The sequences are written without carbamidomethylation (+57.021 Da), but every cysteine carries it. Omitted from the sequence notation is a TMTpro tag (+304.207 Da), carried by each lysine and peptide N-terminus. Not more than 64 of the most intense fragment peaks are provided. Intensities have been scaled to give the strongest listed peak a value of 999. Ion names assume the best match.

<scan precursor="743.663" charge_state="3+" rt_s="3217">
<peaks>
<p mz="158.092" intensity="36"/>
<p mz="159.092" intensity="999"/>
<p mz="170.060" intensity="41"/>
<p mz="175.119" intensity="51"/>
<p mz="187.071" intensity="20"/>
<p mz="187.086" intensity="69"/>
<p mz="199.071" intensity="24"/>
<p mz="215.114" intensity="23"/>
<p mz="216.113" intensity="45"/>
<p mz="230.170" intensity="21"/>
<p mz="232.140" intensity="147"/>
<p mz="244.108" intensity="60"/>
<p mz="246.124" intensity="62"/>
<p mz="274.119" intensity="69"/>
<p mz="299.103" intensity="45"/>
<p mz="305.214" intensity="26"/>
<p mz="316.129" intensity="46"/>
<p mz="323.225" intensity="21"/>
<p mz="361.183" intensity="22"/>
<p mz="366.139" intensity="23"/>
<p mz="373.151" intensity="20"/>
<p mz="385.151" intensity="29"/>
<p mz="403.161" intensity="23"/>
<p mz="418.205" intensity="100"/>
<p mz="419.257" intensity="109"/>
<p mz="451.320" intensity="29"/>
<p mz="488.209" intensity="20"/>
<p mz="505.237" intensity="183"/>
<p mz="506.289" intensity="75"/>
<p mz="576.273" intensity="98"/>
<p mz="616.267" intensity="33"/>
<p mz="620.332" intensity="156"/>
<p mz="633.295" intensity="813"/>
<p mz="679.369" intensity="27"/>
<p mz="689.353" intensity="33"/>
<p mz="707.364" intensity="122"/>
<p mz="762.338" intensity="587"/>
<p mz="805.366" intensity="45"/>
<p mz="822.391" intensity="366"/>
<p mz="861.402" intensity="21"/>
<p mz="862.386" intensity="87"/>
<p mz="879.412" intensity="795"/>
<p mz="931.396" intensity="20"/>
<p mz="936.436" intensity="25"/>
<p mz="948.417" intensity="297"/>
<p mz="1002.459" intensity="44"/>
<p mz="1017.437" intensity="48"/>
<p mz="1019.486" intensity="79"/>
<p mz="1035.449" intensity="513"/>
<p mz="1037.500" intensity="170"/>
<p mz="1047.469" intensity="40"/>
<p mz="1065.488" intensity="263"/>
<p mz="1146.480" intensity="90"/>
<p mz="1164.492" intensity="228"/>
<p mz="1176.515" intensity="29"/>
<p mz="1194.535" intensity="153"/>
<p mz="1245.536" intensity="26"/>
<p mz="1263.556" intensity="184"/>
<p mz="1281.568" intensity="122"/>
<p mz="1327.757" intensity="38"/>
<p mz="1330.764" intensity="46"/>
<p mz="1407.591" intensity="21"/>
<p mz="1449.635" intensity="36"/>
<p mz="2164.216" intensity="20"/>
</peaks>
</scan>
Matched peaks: y1 = 175.119, y2 = 232.140, y3 = 361.183, y4 = 418.205, y5 = 505.237, y6 = 576.273, y7 = 633.295, y8 = 762.338, y9 = 948.417, y10 = 1035.449, y11 = 1164.492, y13 = 1407.591, b1 = 419.257, b2 = 506.289, b3 = 620.332, b4 = 707.364, b5 = 822.391, b6 = 879.412, b7 = 1065.488, b8 = 1194.535, b9 = 1281.568, y1-NH3 = 158.092, y2-NH3 = 215.114, y5-NH3 = 488.209, y7-NH3 = 616.267, y9-NH3 = 931.396, y10-H2O = 1017.437, y11-H2O = 1146.480, b4-H2O = 689.353, b5-NH3 = 805.366, b6-H2O = 861.402, b6-NH3 = 862.386, b8-H2O = 1176.515, b9-H2O = 1263.556, b10-H2O = 1449.635, a4 = 679.369, a7 = 1037.500, internal EG = 187.071, internal GW-CO = 216.113, internal GW = 244.108, internal SW-CO = 246.124, internal SW = 274.119, internal WE = 316.129, internal GWE = 373.151, internal WES-H2O = 385.151, internal WES = 403.161, W immonium = 159.092, cleaved tag = 305.214
Best hit: NSNSDGWESWEGASGEGR (very high)
Mods: only the fixed ones | Molecular formula: C86[13C]7H134N26[15N]2O36 | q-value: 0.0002

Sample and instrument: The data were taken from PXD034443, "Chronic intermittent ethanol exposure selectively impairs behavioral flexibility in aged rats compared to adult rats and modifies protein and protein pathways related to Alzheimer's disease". Organism of origin: Rattus norvegicus. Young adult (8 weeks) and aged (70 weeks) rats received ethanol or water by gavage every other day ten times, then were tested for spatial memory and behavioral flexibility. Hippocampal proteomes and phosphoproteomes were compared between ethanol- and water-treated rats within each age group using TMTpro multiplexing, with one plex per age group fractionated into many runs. Experimental condition: material: hippocampus; time: aged (70 weeks old at start); tmt mix: ethanol gavage and water gavage rats; fraction: 7. Digestion: trypsin. The experiment used Q Exactive HF as its mass spectrometer.